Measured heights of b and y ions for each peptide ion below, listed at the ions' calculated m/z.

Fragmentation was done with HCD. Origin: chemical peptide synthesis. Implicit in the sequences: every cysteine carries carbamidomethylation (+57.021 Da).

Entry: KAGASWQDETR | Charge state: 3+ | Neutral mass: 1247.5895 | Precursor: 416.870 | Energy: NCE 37
m/z 276.167: 100 y2
m/z 520.236: 97 y4
m/z 405.209: 67 y3
m/z 200.139: 59 b2
m/z 175.119: 57 y1
m/z 648.295: 35 y5
m/z 415.230: 32 b5
m/z 328.198: 14 b4
m/z 601.309: 11 b6
m/z 257.161: 5 b3
m/z 365.188: 2 b7++
m/z 301.158: 2 b6++
//

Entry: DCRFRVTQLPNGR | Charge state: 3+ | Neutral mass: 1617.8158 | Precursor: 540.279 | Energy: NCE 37
m/z 175.119: 100 y1
m/z 443.236: 75 y4
m/z 556.320: 21 y5
m/z 594.336: 16 y10++
m/z 532.259: 12 b8++
m/z 588.801: 12 b9++
m/z 222.122: 11 y4++
m/z 684.379: 10 y6
m/z 232.140: 9 y2
m/z 785.426: 8 y7
m/z 346.183: 8 y3
m/z 368.171: 7 b5++
m/z 694.349: 7 b11++
m/z 884.495: 5 y8
m/z 520.802: 4 y9++
m/z 468.229: 4 b7++
m/z 432.166: 3 b3
//

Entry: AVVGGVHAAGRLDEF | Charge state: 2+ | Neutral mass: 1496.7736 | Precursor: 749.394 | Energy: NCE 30
m/z 664.341: 100 y13++
m/z 1015.496: 81 y9
m/z 614.807: 72 y12++
m/z 878.437: 66 y8
m/z 807.400: 57 y7
m/z 508.251: 54 y9++
m/z 666.855: 49 b14++
m/z 1228.607: 41 y12
m/z 384.224: 32 b5
m/z 602.333: 28 b13++
//

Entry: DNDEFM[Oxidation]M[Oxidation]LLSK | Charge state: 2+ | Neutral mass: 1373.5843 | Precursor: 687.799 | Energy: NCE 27
m/z 234.145: 100 y2
m/z 901.452: 71 y7
m/z 754.384: 52 y6
m/z 230.077: 44 b2
m/z 345.104: 41 b3
m/z 347.229: 40 y3
m/z 1145.522: 36 y9
m/z 1030.495: 31 y8
m/z 607.348: 29 y5
m/z 147.113: 23 y1
m/z 460.313: 18 y4
m/z 474.147: 17 b4
m/z 451.230: 12 y7++
m/z 573.264: 7 y9++
m/z 1028.370: 4 b8
m/z 1141.454: 4 b9
m/z 915.286: 3 b7
m/z 768.250: 3 b6
m/z 630.286: 2 y10++
m/z 515.751: 2 y8++
m/z 1228.486: 1 b10
m/z 377.696: 1 y6++
//

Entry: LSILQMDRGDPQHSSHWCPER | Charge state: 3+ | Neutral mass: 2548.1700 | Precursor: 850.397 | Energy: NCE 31
m/z 1129.567: 100 b10
m/z 710.812: 67 y11++
m/z 747.324: 38 y5
m/z 1058.447: 36 y8
m/z 175.119: 34 y1
m/z 598.257: 31 y9++
m/z 1420.618: 24 y11
m/z 1195.506: 24 y9
m/z 401.214: 23 y3
m/z 1061.950: 23 y17++
m/z 1354.678: 23 b12
m/z 971.415: 22 y7
m/z 561.245: 21 y4
m/z 201.123: 21 b2
m/z 1118.492: 19 y18++
m/z 884.383: 18 y6
m/z 1218.550: 11 y20++
m/z 314.207: 10 b3
m/z 874.887: 10 y14++
m/z 1175.034: 9 y19++
m/z 997.921: 8 y16++
m/z 833.404: 8 b15++
m/z 789.888: 7 b14++
m/z 442.695: 6 y6++
m/z 529.727: 5 y8++
//

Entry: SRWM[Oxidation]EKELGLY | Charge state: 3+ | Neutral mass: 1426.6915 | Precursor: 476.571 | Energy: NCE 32
m/z 182.081: 100 y1
m/z 706.298: 11 b5
m/z 567.274: 7 b9++
m/z 482.221: 6 b7++
m/z 577.255: 5 b4
m/z 623.816: 5 b10++
m/z 244.140: 5 b2
m/z 538.763: 5 b8++
m/z 834.393: 4 b6
m/z 963.435: 3 b7
m/z 430.220: 2 b3
m/z 417.700: 2 b6++
m/z 295.165: 2 y2
m/z 1133.541: 1 b9
//

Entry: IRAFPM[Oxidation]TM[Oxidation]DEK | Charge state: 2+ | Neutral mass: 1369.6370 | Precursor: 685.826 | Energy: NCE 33
m/z 276.155: 100 y2
m/z 488.298: 84 b4
m/z 147.113: 63 y1
m/z 1095.496: 28 b9
m/z 732.386: 26 b6
m/z 391.182: 26 y3
m/z 270.192: 17 b2
m/z 883.354: 15 y7
m/z 833.434: 14 b7
m/z 1224.539: 9 b10
m/z 538.218: 9 y4
m/z 639.265: 9 y5
m/z 341.230: 9 b3
m/z 585.351: 4 b5
m/z 293.179: 3 b5++
m/z 417.221: 3 b7++
m/z 366.697: 3 b6++
//

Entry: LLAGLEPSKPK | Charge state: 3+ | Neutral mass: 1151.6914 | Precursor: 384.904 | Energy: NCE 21
m/z 463.769: 100 y9++
m/z 556.345: 49 y5
m/z 520.311: 26 y10++
m/z 227.175: 21 b2
m/z 428.250: 15 y8++
m/z 278.676: 14 y5++
m/z 685.388: 8 y6
m/z 355.234: 6 b4
m/z 343.198: 5 y6++
m/z 244.166: 5 y2
m/z 468.318: 5 b5
m/z 855.493: 3 y8
m/z 399.740: 3 y7++
m/z 147.113: 3 y1
m/z 459.293: 2 y4
m/z 798.472: 2 y7
m/z 372.261: 1 y3
m/z 298.213: 1 b3
m/z 597.361: 1 b6
m/z 926.531: 1 y9
//

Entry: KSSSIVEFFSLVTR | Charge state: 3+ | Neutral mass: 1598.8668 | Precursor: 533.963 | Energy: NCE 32
m/z 575.351: 100 y5
m/z 722.420: 46 y6
m/z 375.235: 42 y3
m/z 731.393: 41 b7
m/z 488.319: 32 y4
m/z 503.282: 25 b5
m/z 878.462: 24 b8
m/z 602.351: 20 b6
m/z 869.488: 18 y7
m/z 276.167: 13 y2
m/z 998.531: 9 y8
m/z 175.119: 9 y1
m/z 713.385: 6 b13++
m/z 366.200: 3 b7++
m/z 1025.530: 3 b9
m/z 361.713: 2 y6++
m/z 244.663: 2 y4++
m/z 390.198: 2 b4
m/z 1112.562: 2 b10
m/z 301.679: 2 b6++
m/z 216.134: 2 b2
m/z 303.166: 1 b3
m/z 556.785: 1 b10++
m/z 439.735: 1 b8++
m/z 513.269: 1 b9++
m/z 1097.599: 1 y9
m/z 435.248: 1 y7++
m/z 1225.646: 1 b11
//

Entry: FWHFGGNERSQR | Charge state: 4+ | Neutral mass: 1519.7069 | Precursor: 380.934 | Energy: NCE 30
m/z 525.757: 100 y9++
m/z 452.223: 56 y8++
m/z 396.527: 41 y10+++
m/z 594.287: 26 y10++
m/z 471.214: 8 b3
m/z 175.119: 7 y1
m/z 390.210: 7 y3
m/z 273.659: 6 y4++
m/z 458.553: 6 y11+++
m/z 423.712: 5 y7++
m/z 395.202: 2 y6++
m/z 303.178: 1 y2
m/z 338.180: 1 y5++
m/z 236.111: 1 b3++
//

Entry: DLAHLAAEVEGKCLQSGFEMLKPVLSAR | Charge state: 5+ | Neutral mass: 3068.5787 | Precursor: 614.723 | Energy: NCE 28
m/z 642.393: 100 y6
m/z 821.415: 80 b8
m/z 717.892: 60 y13++
m/z 674.361: 59 y18+++
m/z 674.376: 59 y12++
m/z 692.373: 45 b7
m/z 717.375: 37 y19+++
m/z 621.336: 37 b6
m/z 750.398: 27 y20+++
m/z 572.331: 21 y10++
m/z 550.298: 21 b5
m/z 770.488: 21 y7
m/z 175.119: 20 y1
m/z 920.484: 19 b9
m/z 437.214: 16 b4
m/z 229.118: 16 b2
m/z 507.810: 13 y9++
m/z 697.840: 12 b13++
m/z 918.479: 12 y16++
m/z 321.700: 12 y6++
m/z 645.866: 12 y11++
m/z 411.211: 11 b8++
m/z 754.382: 11 b14++
m/z 793.412: 10 y21+++
m/z 883.572: 10 y8
m/z 838.464: 10 y15++
m/z 781.922: 10 y14++
m/z 333.188: 8 y3
m/z 446.272: 8 y4
m/z 385.748: 8 y7++
m/z 1014.613: 6 y9
m/z 346.690: 6 b7++
m/z 655.353: 6 y17+++
m/z 545.341: 6 y5
m/z 818.412: 5 b15++
m/z 878.464: 5 y24+++
m/z 1049.526: 4 b10
m/z 311.171: 4 b6++
m/z 1011.037: 3 y18++
m/z 300.155: 3 b3
m/z 1143.655: 3 y10
m/z 985.525: 3 y27+++
m/z 219.111: 3 b4++
m/z 1028.494: 2 b19++
m/z 1434.777: 2 y13
m/z 460.745: 2 b9++
m/z 246.156: 2 y2
//